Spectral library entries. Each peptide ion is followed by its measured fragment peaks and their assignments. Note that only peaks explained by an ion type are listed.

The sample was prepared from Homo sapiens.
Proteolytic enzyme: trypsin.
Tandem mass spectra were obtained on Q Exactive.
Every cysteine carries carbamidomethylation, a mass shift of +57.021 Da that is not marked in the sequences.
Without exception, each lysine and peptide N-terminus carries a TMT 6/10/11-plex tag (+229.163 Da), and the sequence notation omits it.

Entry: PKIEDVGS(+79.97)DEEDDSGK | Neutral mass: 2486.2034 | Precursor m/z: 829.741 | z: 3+
ProductMz, I, assignment
230.1696, 1.000, intact tag
342.7431, 0.103, b2²⁺
376.2745, 0.195, y1
399.2849, 0.071, b3²⁺
433.2957, 0.194, y2
463.8064, 0.107, b4²⁺
520.3279, 0.420, y3
521.3195, 0.881, b5²⁺
570.8536, 0.059, b6²⁺
599.3643, 0.066, b7²⁺
635.3539, 0.225, y4
691.3877, 0.248, b9-H3PO4²⁺
750.3798, 0.153, y5
797.0784, 0.072, precursor-H3PO4³⁺
797.4150, 0.142, precursor-H3PO4³⁺ M+1
879.4188, 0.093, y6
1008.4636, 0.071, y7
1041.6309, 0.144, b5
Estimated probability: 99%